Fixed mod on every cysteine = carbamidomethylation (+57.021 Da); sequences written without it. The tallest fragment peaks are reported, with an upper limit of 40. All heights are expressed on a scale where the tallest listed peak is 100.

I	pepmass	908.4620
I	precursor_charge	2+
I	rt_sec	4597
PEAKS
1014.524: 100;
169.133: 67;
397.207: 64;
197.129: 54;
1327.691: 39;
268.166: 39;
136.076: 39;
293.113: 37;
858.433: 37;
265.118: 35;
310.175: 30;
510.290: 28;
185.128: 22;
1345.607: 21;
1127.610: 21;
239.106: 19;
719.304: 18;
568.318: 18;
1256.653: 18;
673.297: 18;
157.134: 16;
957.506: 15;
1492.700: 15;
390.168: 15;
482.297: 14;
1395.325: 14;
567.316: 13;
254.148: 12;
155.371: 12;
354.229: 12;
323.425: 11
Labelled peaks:
  136.076 imm(Y)
  169.133 internal PV-CO
  197.129 internal PV
  265.118 a2
  268.166 internal PVA
  293.113 b2
  310.175 y2
  390.168 b3
  397.207 internal EPVA
  510.290 y4
  567.316 y5
  858.433 y8
  957.506 y9
  1014.524 y10
  1127.610 y11
  1256.653 y12
  1327.691 y13
Best hit: YEPVAEIGVGAYGTVYK (prob. 99%)
Mods: none
Monoisotopic mass: 1814.9091 Da
Precursor error: +0.2 ppm
Share of listed intensity explained: 74%
Backbone bonds with an ion: 11 of 16
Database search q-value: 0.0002
From protein: Cyclin-dependent kinase 4 (CDK4, P11802)
Position in protein: 6-22
Organism: Homo sapiens
Order taken from the database: Y1-E2, G10-Y12, T14-V15, Y16-K17

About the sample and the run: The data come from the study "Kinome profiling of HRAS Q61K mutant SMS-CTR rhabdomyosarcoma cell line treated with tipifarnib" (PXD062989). Organism(s): Homo sapiens. Cleaved with trypsin. Fragmentation: HCD; instrument: Q Exactive HF.